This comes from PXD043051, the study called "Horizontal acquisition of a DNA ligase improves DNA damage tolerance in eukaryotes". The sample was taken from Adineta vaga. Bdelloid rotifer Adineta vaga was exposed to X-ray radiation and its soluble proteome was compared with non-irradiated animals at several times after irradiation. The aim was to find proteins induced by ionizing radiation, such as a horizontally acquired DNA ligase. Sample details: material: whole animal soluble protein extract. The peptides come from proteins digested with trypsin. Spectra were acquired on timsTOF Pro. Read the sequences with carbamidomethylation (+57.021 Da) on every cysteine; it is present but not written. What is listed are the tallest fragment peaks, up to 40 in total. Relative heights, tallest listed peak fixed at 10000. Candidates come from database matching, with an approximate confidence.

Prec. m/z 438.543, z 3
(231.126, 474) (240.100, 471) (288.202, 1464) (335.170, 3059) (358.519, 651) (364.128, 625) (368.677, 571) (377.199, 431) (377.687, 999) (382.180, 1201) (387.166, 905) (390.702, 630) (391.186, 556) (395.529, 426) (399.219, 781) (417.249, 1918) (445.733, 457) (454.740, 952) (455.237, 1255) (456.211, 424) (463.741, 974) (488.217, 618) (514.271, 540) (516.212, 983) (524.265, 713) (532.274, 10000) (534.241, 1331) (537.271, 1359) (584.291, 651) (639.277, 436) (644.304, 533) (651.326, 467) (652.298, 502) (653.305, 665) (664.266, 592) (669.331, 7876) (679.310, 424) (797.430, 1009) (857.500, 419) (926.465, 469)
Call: (pyro)-QEFEKHDELR - almost certain
Mods: cyclisation to pyroglutamate on the N-terminus
Molecular formula: C57H84N16O20
Monoisotopic mass: 1312.6048 Da
Bond coverage: 7 of 9
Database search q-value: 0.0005
Precursor neutral mass: 1312.607 Da
Labelled peaks:
(231.126, 474)(unassigned) (240.100, 471)(unassigned) (288.202, 1464)(y2) (335.170, 3059)(y5²⁺) (358.519, 651)(y8³⁺) (364.128, 625)(unassigned) (368.677, 571)(unassigned) (377.199, 431)(unassigned) (377.687, 999)(unassigned) (382.180, 1201)(unassigned) (387.166, 905)(unassigned) (390.702, 630)(y6-NH3²⁺) (391.186, 556)(unassigned) (395.529, 426)(unassigned) (399.219, 781)(y6²⁺) (417.249, 1918)(y3) (445.733, 457)(unassigned) (454.740, 952)(y7-H2O²⁺) (455.237, 1255)(unassigned) (456.211, 424)(unassigned) (463.741, 974)(y7²⁺) (488.217, 618)(unassigned) (514.271, 540)(y4-H2O) (516.212, 983)(unassigned) (524.265, 713)(unassigned) (532.274, 10000)(y4) (534.241, 1331)(unassigned) (537.271, 1359)(y8²⁺) (584.291, 651)(unassigned) (639.277, 436)(unassigned) (644.304, 533)(unassigned) (651.326, 467)(y5-H2O) (652.298, 502)(y5-NH3) (653.305, 665)(unassigned) (664.266, 592)(unassigned) (669.331, 7876)(y5) (679.310, 424)(unassigned) (797.430, 1009)(y6) (857.500, 419)(unassigned) (926.465, 469)(y7)